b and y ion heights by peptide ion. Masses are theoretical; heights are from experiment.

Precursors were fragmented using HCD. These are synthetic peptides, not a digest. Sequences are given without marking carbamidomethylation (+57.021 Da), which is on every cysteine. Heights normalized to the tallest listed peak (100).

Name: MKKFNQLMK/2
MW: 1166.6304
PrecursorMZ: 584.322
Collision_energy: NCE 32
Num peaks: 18
147.113 31 y1
260.143 27 b2
278.153 24 y2
388.238 5 b3
391.237 4 y3
445.749 7 b7++
454.755 18 y7++
511.270 4 b8++
518.802 28 y8++
519.296 18 y4
535.306 5 b4
633.339 14 y5
777.408 7 b6
780.407 55 y6
890.492 17 b7
908.502 100 y7
1021.532 6 b8
1036.597 10 y8

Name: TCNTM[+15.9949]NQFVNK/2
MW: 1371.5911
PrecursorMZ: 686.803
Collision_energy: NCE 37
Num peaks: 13
147.113 32 y1
261.156 100 y2
262.086 68 b2
360.224 28 y3
375.201 4 y6++
376.129 13 b3
477.176 15 b4
507.293 35 y4
635.351 9 y5
749.394 20 y6
896.429 5 y7
997.477 5 y8
1111.520 12 y9

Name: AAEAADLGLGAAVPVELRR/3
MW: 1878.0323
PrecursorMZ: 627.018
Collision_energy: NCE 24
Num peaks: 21
143.081 28 b2
272.124 26 b3
343.161 16 b4
385.238 3 y6++
414.198 8 b5
434.772 1 y7++
470.290 3 y8++
505.809 5 y9++
529.225 6 b6
534.320 32 y10++
590.862 16 y11++
619.372 100 y12++
642.309 6 b7
675.914 42 y13++
699.331 2 b8
733.428 78 y14++
768.946 90 y15++
804.465 83 y16++
812.415 1 b9
868.986 44 y17++
904.505 2 y18++

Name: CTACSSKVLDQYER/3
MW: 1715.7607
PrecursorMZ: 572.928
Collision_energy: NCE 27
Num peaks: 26
175.119 5 y1
262.086 20 b2
304.162 2 y2
333.123 7 b3
398.160 3 b7++
412.201 3 y6++
447.694 6 b8++
467.225 7 y3
493.153 2 b4
504.236 2 b9++
525.783 4 y8++
561.750 4 b10++
569.299 7 y9++
595.283 19 y4
612.815 19 y10++
667.217 2 b6
692.830 43 y11++
710.310 30 y5
728.348 100 y12++
778.872 22 y13++
795.312 5 b7
823.394 25 y6
894.381 5 b8
922.463 12 y7
1050.558 2 y8
1224.622 1 y10